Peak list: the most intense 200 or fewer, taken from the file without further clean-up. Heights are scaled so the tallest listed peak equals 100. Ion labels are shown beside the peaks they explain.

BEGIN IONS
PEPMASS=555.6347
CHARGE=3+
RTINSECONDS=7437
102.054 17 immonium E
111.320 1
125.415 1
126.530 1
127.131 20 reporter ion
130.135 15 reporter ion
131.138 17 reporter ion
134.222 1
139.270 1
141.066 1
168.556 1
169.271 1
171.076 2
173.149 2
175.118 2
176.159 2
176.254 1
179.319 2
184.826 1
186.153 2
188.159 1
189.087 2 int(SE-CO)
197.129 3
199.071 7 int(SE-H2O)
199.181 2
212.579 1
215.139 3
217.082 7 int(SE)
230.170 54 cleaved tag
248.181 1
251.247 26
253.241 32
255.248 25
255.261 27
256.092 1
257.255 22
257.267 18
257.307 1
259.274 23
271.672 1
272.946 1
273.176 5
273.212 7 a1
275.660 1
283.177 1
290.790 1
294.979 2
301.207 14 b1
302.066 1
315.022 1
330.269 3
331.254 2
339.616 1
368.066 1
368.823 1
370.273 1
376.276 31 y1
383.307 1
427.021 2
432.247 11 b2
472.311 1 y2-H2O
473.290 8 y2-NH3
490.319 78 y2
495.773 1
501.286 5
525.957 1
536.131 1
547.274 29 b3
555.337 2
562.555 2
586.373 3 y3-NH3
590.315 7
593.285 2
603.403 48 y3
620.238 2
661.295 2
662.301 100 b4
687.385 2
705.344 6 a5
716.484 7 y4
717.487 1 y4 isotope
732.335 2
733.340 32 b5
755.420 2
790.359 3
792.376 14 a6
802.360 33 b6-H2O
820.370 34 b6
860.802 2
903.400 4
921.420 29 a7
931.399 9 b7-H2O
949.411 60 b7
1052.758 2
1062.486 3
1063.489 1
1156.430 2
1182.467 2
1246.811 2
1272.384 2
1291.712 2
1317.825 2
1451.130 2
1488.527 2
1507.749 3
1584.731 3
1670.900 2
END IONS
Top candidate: (+229.16)-AMDDASEILNK(+229.16)
Certainty: 99%
Not ruled out: none
Modified residues: a TMT 6/10/11-plex tag on the N-terminus and a TMT 6/10/11-plex tag on K11
Elemental formula: C65[13C]8H123N15[15N]2O24S
Calculated monoisotopic mass: 1663.8857 Da
Precursor mass error: -2.0 ppm
Backbone bonds with an ion: 10 of 10
Protein: MICOS complex subunit MIC60 (MGAL_10B032260, A0A8B6F587)
Location: 232-242

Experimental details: The origin of the sample is Mytilus galloprovincialis. Sample conditions: material: oocytes; multiplexed conditions: seawater control, DMSO 1.5 M, ethylene glycol 1.5 M, each cryoprotectant with flash freezing or monitored slow freezing; fraction: 3. Proteolytic enzyme: trypsin. Instrument of acquisition: LTQ Orbitrap Elite.